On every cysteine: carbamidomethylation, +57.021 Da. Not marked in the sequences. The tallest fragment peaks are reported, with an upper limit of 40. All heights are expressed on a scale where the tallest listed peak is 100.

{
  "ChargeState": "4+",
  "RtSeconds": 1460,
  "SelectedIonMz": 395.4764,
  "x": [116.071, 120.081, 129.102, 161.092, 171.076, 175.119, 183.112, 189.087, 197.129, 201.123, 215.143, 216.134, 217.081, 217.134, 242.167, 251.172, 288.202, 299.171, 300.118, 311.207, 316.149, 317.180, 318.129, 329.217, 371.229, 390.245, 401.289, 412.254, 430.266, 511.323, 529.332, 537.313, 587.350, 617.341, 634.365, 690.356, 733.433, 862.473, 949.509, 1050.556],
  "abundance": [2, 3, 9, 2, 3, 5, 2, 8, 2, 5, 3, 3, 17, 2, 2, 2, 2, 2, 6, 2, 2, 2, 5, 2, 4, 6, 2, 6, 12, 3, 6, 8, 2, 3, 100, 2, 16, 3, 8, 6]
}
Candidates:
#1 SKITVTSEVPFSKR | very strong, 99%
Modified residues: none
Elemental formula: C70H119N19O22
Calculated monoisotopic mass: 1577.8777 Da
Explained intensity: 88%
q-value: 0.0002
Annotated peaks: immonium F 120.081, int(TS-CO) 161.092, int(TS-H2O) 171.076, y1 175.119, int(TV-H2O) 183.112, int(TS) 189.087, int(VP) 197.129, int(TV) 201.123, b2 216.134, int(SE) 217.081, int(TSE-H2O) 300.118, b3-H2O 311.207, int(SEV) 316.149, int(TSE) 318.129, b3 329.217, y3 390.245, b4-H2O 412.254, b4 430.266, b5-H2O 511.323, b5 529.332, y4 537.313, y5-NH3 617.341, y5 634.365, y6 733.433, y7 862.473, y8 949.509, y9 1050.556

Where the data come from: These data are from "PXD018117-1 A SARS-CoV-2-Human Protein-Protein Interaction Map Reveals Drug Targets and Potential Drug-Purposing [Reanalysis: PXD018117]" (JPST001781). Protein digestion was performed with trypsin. The spectra were recorded on Q Exactive Plus.